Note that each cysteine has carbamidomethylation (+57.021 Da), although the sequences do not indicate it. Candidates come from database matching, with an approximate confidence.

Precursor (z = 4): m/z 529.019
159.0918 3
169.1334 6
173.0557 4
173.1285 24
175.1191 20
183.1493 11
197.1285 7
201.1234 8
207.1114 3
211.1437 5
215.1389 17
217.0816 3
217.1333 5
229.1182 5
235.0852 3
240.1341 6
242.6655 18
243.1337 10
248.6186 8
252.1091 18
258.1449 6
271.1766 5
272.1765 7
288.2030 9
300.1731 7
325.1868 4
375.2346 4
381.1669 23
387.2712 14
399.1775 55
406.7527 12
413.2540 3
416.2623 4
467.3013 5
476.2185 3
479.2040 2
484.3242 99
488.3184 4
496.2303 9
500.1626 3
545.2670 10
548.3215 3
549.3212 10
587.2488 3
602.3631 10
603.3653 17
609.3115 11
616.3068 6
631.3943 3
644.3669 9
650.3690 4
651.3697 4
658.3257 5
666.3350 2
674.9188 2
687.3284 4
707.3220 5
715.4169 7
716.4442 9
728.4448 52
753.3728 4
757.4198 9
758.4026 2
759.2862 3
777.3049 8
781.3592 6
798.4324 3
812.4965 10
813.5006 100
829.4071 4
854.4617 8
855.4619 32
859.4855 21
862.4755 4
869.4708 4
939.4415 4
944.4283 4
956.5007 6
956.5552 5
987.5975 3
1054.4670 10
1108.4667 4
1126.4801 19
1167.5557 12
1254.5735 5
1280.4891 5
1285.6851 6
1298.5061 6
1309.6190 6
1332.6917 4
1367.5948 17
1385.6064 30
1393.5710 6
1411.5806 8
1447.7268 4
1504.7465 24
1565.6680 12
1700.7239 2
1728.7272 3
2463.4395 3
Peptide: HNFPIGDESEKMPFPVIR
Confidence: high, 99%
Lower-ranked matches: n/a
Calculated mass: 2112.0462 Da; Intensity explained: 51%; Bonds covered: 14 of 17; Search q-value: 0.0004; Protein match: fumarate hydratase (NEMVEDRAFT_v1g237597, A7SYK1); Position in protein: 65-82; Species: Nematostella vectensis; Precursor neutral mass: 2112.047 Da; Residues whose order the peaks leave open: H1-N2, E8-E10
Fragment matches: 169.1334 -> int PV-CO | 173.0557 -> int GD | 175.1191 -> y1+ | 183.1493 -> int PI-CO | 197.1285 -> int PV | 211.1437 -> int PI | 217.0816 -> int ES | 235.0852 -> b2-NH3+ | 240.1341 -> int EK-H2O | 242.6655 -> y4++ | 248.6186 -> b4++ | 252.1091 -> b2+ | 258.1449 -> int EK | 271.1766 -> y2-NH3+ | 288.2030 -> y2+ | 381.1669 -> b3-H2O+ | 387.2712 -> y3+ | 399.1775 -> b3+ | 467.3013 -> y4-NH3+ | 476.2185 -> int SEKM | 479.2040 -> b4-NH3+ | 484.3242 -> y4+ | 496.2303 -> b4+ | 609.3115 -> b5+ | 631.3943 -> y5+ | 666.3350 -> b6+ | 728.4448 -> y6+ | 753.3728 -> a7+ | 781.3592 -> b7+ | 859.4855 -> y7+ | 1108.4667 -> b10-H2O+ | 1126.4801 -> b10+ | 1254.5735 -> b11+ | 1332.6917 -> y11+ | 1367.5948 -> b12-H2O+ | 1385.6064 -> b12+ | 1447.7268 -> y12+ | 1504.7465 -> y13+

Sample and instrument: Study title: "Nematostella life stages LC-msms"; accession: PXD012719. Species of origin: Nematostella vectensis. Protein cleavage by trypsin. The instrument was Q Exactive. The software merged each recognised isotope cluster into one peak at charge 1.